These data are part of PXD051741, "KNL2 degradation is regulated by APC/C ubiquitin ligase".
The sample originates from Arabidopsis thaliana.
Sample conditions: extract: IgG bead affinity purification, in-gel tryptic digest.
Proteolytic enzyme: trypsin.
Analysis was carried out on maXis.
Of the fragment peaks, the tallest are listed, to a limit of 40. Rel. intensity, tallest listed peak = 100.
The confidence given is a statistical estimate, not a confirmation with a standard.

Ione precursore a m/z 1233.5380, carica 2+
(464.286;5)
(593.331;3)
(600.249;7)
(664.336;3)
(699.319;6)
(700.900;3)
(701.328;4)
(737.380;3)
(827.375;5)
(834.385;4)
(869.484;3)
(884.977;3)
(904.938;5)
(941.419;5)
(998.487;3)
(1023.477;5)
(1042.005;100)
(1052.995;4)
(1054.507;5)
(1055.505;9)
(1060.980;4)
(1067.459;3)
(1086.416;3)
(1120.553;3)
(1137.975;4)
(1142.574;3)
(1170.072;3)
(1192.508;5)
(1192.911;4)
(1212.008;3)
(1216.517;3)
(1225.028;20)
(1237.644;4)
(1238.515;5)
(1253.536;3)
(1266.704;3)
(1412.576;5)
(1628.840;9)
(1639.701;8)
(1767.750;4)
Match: (+26.02)-LDESEVQNLC(+57.02)NDGDNGSEGFIK
Confidence: long shot
Close rivals: none
Interpreted peaks: {"1225.028": "parent-NH3++", "1639.701": "y15+", "600.249": "b5+", "699.319": "b6+", "1412.576": "y13+", "1023.477": "y10+", "827.375": "b7+", "464.286": "y4+", "1054.507": "b9+", "941.419": "b8+", "1767.750": "y16+", "737.380": "y7+", "593.331": "y5+"}